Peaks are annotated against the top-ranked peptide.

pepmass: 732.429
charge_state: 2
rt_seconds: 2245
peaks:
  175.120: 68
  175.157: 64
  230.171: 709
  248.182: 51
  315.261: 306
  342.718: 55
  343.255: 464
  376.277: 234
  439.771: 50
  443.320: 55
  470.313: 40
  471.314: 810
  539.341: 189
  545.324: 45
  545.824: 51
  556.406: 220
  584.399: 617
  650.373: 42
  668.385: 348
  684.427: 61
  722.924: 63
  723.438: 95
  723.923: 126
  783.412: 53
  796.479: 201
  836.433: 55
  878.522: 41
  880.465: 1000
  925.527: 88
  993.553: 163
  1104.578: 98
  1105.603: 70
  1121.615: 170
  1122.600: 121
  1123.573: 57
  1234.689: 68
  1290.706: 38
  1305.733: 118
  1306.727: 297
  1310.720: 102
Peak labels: 376.277 = y1 +K(tmt), 539.341 = y2 +Y, 668.385 = y3 +E, 783.412 = y4 +D, 880.465 = y5 +P, 993.553 = y6 +I, 1121.615 = y7 +Q, 343.255 = b1 +(tmt)-I, 471.314 = b2 +Q, 584.399 = b3 +I, 796.479 = b5 +PD, 925.527 = b6 +E, 650.373 = y3-H2O, 1104.578 = y7-NH3, 315.261 = a1, 443.320 = a2, 556.406 = a3, 723.923 = p-NH3^2, 230.171 = tag ion
Interpretation: (tmt)-IQIPDEYK(tmt) [99%]
Theoretical neutral mass: 1462.8437 Da
Intensity explained: 79%
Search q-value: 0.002
Peptide ends: one end was not made by the enzyme

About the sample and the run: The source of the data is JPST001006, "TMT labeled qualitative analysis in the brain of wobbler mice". Sample source (organism): Mus musculus. The sample: material: brain; tmt mix: wobbler and wild type; fraction: 12. Enzymatic digestion was performed using trypsin. Instrument | Q Exactive.